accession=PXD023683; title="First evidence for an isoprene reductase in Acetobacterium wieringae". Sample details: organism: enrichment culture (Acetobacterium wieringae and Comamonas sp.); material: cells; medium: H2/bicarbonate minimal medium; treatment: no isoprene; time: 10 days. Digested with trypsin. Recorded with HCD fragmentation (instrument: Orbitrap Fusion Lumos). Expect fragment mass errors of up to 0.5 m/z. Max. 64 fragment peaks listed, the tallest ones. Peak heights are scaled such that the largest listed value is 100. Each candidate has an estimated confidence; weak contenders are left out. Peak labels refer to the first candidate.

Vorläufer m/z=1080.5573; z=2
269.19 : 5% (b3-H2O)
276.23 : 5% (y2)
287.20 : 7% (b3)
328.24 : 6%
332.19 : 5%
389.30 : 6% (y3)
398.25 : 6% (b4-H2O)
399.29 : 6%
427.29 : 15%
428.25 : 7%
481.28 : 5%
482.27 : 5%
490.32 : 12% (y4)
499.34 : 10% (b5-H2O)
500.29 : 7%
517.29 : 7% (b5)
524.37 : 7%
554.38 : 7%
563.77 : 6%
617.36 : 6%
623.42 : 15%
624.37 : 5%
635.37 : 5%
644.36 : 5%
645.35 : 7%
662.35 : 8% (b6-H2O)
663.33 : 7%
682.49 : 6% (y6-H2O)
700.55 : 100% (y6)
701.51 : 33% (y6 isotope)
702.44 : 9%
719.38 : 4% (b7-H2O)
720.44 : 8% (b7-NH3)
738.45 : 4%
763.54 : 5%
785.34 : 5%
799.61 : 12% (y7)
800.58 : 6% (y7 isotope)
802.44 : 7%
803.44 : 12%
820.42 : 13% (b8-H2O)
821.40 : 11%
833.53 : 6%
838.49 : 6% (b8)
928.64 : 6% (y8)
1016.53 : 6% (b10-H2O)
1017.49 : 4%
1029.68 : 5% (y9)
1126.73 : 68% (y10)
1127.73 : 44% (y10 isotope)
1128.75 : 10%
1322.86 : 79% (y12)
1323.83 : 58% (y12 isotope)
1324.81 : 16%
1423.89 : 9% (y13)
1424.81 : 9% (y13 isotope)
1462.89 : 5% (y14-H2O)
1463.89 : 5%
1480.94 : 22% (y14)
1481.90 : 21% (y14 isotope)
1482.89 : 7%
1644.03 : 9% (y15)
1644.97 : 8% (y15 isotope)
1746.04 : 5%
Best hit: ANTETYGTPVPTEVPLTIEK [99%]
Monoisotopic mass: 2159.0998 Da
Error: +0.1 ppm
Matched intensity: 72%
Bond coverage: 13 of 19
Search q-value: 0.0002
Precursor neutral mass: 2159.100 Da